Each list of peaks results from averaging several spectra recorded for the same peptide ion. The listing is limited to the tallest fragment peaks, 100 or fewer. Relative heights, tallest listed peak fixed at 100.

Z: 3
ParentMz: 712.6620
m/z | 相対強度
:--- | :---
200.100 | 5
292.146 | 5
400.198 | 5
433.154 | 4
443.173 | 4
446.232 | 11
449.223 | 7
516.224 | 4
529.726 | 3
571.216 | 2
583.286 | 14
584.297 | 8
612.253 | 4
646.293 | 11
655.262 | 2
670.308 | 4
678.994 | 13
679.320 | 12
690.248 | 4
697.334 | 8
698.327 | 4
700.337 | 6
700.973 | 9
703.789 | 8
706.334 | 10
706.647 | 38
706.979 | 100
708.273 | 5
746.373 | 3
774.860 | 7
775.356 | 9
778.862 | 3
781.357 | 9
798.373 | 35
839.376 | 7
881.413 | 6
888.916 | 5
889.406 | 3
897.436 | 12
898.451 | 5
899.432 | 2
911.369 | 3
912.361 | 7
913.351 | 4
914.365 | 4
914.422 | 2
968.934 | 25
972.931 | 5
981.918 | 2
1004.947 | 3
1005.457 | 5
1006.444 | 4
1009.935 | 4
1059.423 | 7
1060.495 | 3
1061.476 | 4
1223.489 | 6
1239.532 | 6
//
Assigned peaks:
y4	446.232
y5	583.286
y5 2+	292.146
y6	697.334
y7	798.373
y8	897.436
y8 2+	449.223
y9	1060.495
y12 2+	706.334
y13 2+	774.860
y14 2+	839.376
y15 2+	888.916
y16 2+	968.934
y16 3+	646.293
b2	200.100
b10	1239.532
y6-H2O	679.320
y7-NH3	781.357
b5-NH3	571.216
b6-NH3	708.273
b8-H2O	911.369
b8-NH3	912.361
b9-NH3	1059.423
b9-H2O 2+	529.726
p-H2O 3+	706.647
p-NH3 3+	706.979
y5 M+1	584.297
y6 M+1	698.327
y13 2+ M+1	775.356
y15 2+ M+1	889.406
y8 M+1	898.451
b8-NH3 M+1	913.351
b8-NH3 M+2	914.365
Hits:
* QAC(cam)VEHGFFYVTNHGVDR (confidence 99%)
PTMs: carbamidomethylation on C3 | Calculated monoisotopic mass: 2134.9643 Da | Share of listed intensity explained: 77% | Order not shown by the fragments: Q1-A2, G7-F9, G15-R18

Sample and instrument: The sample was taken from Zea mays. Fragmentation technique: CID.